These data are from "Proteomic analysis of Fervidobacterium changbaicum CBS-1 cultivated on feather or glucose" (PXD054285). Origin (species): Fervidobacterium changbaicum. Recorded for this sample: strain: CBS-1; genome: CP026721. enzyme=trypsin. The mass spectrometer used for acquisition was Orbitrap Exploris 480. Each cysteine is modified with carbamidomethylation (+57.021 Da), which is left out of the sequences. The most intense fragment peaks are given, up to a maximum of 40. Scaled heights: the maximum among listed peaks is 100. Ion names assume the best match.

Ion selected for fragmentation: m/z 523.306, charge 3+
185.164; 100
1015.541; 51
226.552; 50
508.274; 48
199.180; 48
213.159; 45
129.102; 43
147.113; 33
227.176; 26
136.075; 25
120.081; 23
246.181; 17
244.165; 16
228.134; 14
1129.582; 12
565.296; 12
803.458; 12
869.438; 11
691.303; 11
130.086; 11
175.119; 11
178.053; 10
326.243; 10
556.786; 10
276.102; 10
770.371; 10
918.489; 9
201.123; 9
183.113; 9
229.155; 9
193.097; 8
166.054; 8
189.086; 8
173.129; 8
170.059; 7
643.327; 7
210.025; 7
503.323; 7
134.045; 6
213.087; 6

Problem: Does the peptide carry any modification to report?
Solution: No modifications to list.

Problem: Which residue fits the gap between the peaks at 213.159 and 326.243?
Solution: The separation is 113.084, consistent with leucine or isoleucine (L/I) at residue mass 113.084.

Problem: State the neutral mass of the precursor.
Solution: In daltons, 1566.896, from (m/z − 1.00728) × 3.

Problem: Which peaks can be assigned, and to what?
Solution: 147.113 [y1 +K], 246.181 [y2 +V], 503.323 [y4 +KE], 803.458 [y7 +NSV], 918.489 [y8 +D], 1015.541 [y9 +P], 508.274 [y9++], 1129.582 [y10 +N], 565.296 [y10++], 213.159 [b2 +VI], 326.243 [b3 +I], 129.102 [y1-H2O], 130.086 [y1-NH3], 229.155 [y2-NH3], 556.786 [y10-NH3++], 185.164 [a2], 199.180 [int. II-CO], 213.087 [int. PD], 227.176 [int. II], 228.134 [int. LN]

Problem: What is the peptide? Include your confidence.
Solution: VIILNPDNSVKEVK (confident, 99%)

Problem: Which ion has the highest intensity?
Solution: At m/z 185.164 the ion is a2, which denotes the first 2 residues (VI), charge 1+, minus CO.

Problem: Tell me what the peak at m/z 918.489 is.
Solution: The ion y8 gives the peak at m/z 918.489; it corresponds to the last 8 residues (DNSVKEVK), charge 1+.

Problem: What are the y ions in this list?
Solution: y1, y2, y4, y7, y8, y9 and y10.